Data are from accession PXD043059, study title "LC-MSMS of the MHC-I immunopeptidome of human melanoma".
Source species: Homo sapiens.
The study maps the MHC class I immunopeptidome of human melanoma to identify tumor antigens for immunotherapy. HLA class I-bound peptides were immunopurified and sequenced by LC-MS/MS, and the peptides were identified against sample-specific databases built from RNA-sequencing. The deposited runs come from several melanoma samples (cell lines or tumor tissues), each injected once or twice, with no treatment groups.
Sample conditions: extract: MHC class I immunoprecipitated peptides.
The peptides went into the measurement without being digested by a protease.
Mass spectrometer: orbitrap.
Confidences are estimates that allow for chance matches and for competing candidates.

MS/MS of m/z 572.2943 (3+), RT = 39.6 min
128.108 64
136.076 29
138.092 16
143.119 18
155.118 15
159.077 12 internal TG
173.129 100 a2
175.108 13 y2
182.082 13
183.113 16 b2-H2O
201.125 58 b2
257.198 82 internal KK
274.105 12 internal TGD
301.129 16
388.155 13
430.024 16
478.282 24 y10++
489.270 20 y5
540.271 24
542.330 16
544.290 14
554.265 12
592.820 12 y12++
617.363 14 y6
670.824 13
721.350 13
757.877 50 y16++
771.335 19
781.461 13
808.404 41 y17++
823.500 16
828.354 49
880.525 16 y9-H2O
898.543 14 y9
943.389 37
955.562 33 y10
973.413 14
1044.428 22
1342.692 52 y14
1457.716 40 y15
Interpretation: VTGDGTNDGPALKKADVG, probability 0.99
Formula: C71H119N21O28; Calculated mass: 1713.8533 Da; Mass error: +4.5 ppm; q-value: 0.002; Order not shown by the fragments: G5-T6, N7-D8, P10-L12, K14-D16, V17-G18